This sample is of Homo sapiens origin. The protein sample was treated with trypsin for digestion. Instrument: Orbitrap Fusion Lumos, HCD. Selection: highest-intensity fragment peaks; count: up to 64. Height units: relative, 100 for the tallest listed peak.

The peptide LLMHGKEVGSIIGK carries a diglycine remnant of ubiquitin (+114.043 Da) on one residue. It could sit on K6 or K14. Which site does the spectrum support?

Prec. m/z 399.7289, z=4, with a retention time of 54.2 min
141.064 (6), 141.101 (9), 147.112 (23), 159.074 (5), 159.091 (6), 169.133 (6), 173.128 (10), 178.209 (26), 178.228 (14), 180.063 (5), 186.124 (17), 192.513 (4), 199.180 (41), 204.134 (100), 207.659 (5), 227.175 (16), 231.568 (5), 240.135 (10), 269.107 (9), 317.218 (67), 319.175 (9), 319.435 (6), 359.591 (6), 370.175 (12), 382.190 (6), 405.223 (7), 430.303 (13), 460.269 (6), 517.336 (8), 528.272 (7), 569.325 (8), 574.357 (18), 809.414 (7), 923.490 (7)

Site = K6; peptide = LLMHGK(gg)EVGSIIGK. y1 at 147.112, y2 at 204.134 and y3 at 317.218 can be matched with the modification on K6, but not with it on K14.

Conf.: firm, 99%
Fragment assignments:
y1 147.11
y2-H2O 186.12
a2 199.18
y2 204.13
b2 227.18
int MH 269.11
y3 317.22
int LMH 382.19
y4 430.30
y5 517.34
y6 574.36
b7 923.49